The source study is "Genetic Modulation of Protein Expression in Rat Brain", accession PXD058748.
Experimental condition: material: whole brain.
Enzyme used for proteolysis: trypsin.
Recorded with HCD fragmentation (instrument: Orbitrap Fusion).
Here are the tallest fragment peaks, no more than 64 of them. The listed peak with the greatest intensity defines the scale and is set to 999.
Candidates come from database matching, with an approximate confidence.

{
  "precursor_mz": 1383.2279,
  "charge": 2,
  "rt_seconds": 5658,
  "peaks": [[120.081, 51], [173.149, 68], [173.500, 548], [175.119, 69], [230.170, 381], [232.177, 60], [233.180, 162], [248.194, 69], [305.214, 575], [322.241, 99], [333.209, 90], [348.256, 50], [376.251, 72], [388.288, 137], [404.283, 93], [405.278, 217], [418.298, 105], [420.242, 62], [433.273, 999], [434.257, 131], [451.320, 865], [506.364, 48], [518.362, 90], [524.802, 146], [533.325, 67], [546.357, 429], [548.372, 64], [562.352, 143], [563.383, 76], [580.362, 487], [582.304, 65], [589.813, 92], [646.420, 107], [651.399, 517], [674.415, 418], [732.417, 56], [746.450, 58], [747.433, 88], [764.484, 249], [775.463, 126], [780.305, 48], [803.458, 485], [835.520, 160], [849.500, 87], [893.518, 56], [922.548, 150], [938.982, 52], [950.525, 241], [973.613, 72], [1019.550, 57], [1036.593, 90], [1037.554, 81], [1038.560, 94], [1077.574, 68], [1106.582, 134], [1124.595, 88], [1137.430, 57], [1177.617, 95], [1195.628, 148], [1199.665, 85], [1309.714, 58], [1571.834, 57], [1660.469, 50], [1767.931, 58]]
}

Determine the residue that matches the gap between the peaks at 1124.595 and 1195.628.
They sit 71.033 apart, and that matches alanine (A) (residue mass 71.037).

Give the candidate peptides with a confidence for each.
[TMTpro]-QLQEFSSAIEEYNSALAEK[TMTpro]
P(correct): 99%

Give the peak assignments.
immonium F 120.081, cleaved tag 305.214, a1 405.278, b1 433.273, y1 451.320, a2 518.362, b2 546.357, y2-H2O 562.352, y2 580.362, a3 646.420, y3 651.399, b3 674.415, y4 764.484, a4 775.463, b4 803.458, y5 835.520, y6 922.548, b5 950.525, b6-H2O 1019.550, y7 1036.593, b6 1037.554, b6 M+1 1038.560, b7-H2O 1106.582, b7 1124.595, b8-H2O 1177.617, b8 1195.628, y8 1199.665

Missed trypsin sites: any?
No, none.

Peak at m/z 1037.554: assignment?
The ion at m/z 1037.554 is b6, corresponding to the first 6 residues (QLQEFS), charge 1+.

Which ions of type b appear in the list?
b1, b2, b3, b4, b5, b6, b7 and b8.